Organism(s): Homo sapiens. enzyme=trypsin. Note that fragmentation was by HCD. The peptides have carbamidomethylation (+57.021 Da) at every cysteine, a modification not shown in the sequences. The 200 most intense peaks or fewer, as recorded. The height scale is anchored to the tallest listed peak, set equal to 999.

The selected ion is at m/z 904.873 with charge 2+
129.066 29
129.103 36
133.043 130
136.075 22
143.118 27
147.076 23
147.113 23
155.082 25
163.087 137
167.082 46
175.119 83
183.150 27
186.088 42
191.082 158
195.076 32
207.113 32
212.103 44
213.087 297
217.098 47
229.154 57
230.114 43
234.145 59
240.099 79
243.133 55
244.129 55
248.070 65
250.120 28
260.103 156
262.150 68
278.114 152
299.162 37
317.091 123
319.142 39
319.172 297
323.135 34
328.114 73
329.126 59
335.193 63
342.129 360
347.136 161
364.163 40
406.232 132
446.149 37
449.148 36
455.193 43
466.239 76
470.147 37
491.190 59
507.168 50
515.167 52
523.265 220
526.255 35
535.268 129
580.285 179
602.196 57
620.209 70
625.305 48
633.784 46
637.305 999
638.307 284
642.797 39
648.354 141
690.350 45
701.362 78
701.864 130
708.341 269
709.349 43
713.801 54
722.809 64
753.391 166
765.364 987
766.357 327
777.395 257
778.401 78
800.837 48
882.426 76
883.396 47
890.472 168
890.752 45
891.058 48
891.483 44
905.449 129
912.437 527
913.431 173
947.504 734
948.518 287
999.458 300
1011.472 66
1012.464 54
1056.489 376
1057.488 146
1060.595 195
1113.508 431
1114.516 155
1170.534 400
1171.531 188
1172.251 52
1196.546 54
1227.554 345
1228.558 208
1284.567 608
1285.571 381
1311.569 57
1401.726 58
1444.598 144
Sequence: (+43.01)-FSSCGGGGGSFGAGGGFGSR, secure
Theoretical neutral mass: 1807.7332 Da
Protein's organism: Homo sapiens
Measured neutral mass: 1807.731 Da
Order taken from the database: none
Fragment assignments: 175.119 [y1]; 262.150 [y2]; 319.172 [y3]; 466.239 [y4]; 523.265 [y5]; 580.285 [y6]; 637.305 [y7]; 708.341 [y8]; 765.364 [y9]; 912.437 [y10]; 999.458 [y11]; 1056.489 [y12]; 1113.508 [y13]; 1170.534 [y14]; 1227.554 [y15]; 1284.567 [y16]; 642.797 [y16 2+]; 1444.598 [y17]; 722.809 [y17 2+]; 191.082 [b1]; 278.114 [b2]; 633.784 [y16-H2O 2+]; 713.801 [y17-H2O 2+]; 800.837 [y19-H2O 2+]; 260.103 [b2-H2O]; 347.136 [b3-H2O]; 507.168 [b4-H2O]; 163.087 [a1]; 250.120 [a2]; 129.066 [internal-GA]; 186.088 [internal-GAG]; 248.070 [internal-SC]; 319.142 [internal-GGGF]; 133.043 [immonium C(cam)]; 638.307 [y7 iso1]; 709.349 [y8 iso1]; 1057.488 [y12 iso1]; 1114.516 [y13 iso1]; 1171.531 [y14 iso1]; 1228.558 [y15 iso1]; 1285.571 [y16 iso1]